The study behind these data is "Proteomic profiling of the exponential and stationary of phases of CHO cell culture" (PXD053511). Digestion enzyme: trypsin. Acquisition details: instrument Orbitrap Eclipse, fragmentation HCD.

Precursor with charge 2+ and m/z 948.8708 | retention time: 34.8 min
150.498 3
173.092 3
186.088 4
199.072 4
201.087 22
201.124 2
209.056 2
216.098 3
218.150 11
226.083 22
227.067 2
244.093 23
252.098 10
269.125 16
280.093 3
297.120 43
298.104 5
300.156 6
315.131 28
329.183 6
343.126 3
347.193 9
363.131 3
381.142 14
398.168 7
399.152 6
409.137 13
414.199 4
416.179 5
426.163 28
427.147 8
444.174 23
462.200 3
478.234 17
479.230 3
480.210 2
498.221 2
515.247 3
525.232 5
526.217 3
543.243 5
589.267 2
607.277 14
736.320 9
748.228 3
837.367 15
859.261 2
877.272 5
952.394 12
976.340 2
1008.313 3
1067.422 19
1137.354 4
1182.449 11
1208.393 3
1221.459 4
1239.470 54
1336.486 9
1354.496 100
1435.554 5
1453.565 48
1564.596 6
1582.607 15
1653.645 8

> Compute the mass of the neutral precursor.
1895.727 Da, obtained as 2 × (m/z − 1.00728).

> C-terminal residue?
Lysine [K].

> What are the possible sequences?
ENAEVDGDDDTEEMEAK [confident]

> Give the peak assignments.
173.09  internal AE-CO
186.09  internal NA
201.09  internal AE
201.12  y2-NH3
216.10  a2
218.15  y2
226.08  b2-H2O
227.07  b2-NH3
244.09  b2
297.12  b3-H2O
298.10  b3-NH3
300.16  internal AEV
315.13  b3
329.18  y3-H2O
347.19  y3
414.20  internal NAEV
416.18  a4
426.16  b4-H2O
427.15  b4-NH3
444.17  b4
478.23  y4
515.25  a5
525.23  b5-H2O
526.22  b5-NH3
543.24  b5
589.27  y5-H2O
607.28  y5
736.32  y6
837.37  y7
952.39  y8
1067.42  y9
1182.45  y10
1221.46  y11-H2O
1239.47  y11
1336.49  y12-H2O
1354.50  y12
1435.55  y13-H2O
1453.57  y13
1564.60  y14-H2O
1582.61  y14
1653.65  y15

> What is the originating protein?
Eukaryotic translation initiation factor 2 subunit 1 (Eif2s1, G3H1M4), residues 296 to 312.